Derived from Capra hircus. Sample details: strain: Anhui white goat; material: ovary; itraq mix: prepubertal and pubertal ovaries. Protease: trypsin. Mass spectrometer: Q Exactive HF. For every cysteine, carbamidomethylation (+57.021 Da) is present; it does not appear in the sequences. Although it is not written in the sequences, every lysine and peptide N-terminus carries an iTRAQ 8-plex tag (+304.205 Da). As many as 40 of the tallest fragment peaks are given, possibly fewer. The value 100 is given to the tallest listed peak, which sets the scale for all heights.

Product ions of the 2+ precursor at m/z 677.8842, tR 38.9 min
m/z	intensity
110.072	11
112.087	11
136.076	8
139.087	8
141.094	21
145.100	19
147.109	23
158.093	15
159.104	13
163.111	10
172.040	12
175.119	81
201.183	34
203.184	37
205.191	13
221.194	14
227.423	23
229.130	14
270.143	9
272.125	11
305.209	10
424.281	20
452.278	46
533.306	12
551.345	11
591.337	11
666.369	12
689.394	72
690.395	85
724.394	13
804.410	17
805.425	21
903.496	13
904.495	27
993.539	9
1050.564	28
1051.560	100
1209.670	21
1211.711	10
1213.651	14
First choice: FVDGVSTVAR
Probability: 99%
Modifications: only the fixed ones
Formula: C53[13C]7H99N16[15N]O18
Mass error: -1.5 ppm
Bonds covered: 5 of 9
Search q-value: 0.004
Precursor neutral mass: 1353.754 Da
Order not fixed by the main ion series: G4-V5, S6-A9
Peak annotations: immonium R-17 = 112.087 | y1-17 = 158.093 | y1 = 175.119 | y2-17 = 229.130 | internal VDG = 272.125 | cleaved tag = 305.209 | a1 = 424.281 | b1 = 452.278 | y5 = 533.306 | b2 = 551.345 | b3 = 666.369 | y7 = 689.394 | y8 = 804.410 | y9 = 903.496